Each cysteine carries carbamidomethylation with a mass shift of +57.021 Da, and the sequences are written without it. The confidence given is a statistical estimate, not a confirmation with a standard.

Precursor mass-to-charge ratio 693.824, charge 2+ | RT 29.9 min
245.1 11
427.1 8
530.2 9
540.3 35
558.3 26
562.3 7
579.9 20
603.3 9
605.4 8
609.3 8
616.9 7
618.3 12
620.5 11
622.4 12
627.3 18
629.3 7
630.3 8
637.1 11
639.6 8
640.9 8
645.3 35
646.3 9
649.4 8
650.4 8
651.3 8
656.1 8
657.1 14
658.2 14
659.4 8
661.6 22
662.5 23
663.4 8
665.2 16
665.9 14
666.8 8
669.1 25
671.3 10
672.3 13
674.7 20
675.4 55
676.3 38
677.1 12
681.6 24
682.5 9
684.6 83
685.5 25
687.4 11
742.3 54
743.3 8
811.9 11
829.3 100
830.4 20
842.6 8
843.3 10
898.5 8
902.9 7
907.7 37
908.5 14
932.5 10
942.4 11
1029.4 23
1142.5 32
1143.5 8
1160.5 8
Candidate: DLESLSPREDPE
Confidence in the match: 99%
Calculated monoisotopic mass: 1385.6311 Da | Backbone bonds with an ion: 7 of 11 | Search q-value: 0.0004 | Measured neutral mass: 1385.633 Da | Specificity: one end was not made by the enzyme
Peak identities:
  245.1 y2
  427.1 b4-H2O
  530.2 a5
  540.3 b5-H2O
  558.3 b5
  579.9 y10²⁺
  645.3 y5 or b6
  684.6 precursor-H2O²⁺
  742.3 y6
  743.3 y6 isotope
  829.3 y7
  830.4 y7 isotope
  898.5 b8
  942.4 y8
  1029.4 y9
  1142.5 b10
  1143.5 b10 isotope

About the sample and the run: Synthetic tryptic peptide pools, 1 h LC gradient, Orbitrap Fusion Lumos, DDA with HCD, ion trap CID, ETD fragmentation methods. Recorded for this sample: run type: standard; material: synthetic tryptic peptide pool. Acquired with CID fragmentation. Low-resolution MS/MS; allow 0.5 m/z on fragment masses. These are synthetic peptides, not a digest.